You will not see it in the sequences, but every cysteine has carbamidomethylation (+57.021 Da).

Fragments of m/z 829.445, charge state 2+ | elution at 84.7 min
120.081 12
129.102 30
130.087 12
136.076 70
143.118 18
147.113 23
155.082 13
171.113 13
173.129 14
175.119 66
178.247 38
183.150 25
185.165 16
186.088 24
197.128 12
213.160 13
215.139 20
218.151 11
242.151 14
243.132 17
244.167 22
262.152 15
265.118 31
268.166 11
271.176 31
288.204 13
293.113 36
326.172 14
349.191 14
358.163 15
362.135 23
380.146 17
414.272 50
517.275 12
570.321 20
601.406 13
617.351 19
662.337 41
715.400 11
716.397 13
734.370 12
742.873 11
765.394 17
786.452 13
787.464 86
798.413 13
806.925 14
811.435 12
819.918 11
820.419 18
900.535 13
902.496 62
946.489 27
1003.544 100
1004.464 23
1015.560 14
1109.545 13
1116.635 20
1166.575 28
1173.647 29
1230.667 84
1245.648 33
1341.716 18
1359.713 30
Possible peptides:
  AGGLEGGLTN(deam)GETLVLR (confidence 99%)
Theoretical neutral mass: 1656.8683 Da
Bond coverage: 11 of 16
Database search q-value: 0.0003
Measured neutral mass: 1656.875 Da
Order not shown by the fragments: A1-G3, G11-E12, T13-V15
Annotated peaks:
ion	m/z
y1	175.119
b3	186.088
y2-NH3	271.176
y2	288.204
y5	601.406
y7	787.464
y8	902.496
y9	1003.544
y10	1116.635
y11	1173.647
y12	1230.667
y13-H2O	1341.716
y13	1359.713

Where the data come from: Taxon: Moorella thermoacetica ATCC 39073. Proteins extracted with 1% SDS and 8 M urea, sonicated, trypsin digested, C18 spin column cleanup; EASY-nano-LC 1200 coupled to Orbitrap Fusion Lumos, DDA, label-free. Recorded for this sample: strain: ATCC 39073. Enzyme: trypsin. Instrument: Orbitrap Fusion Lumos, HCD.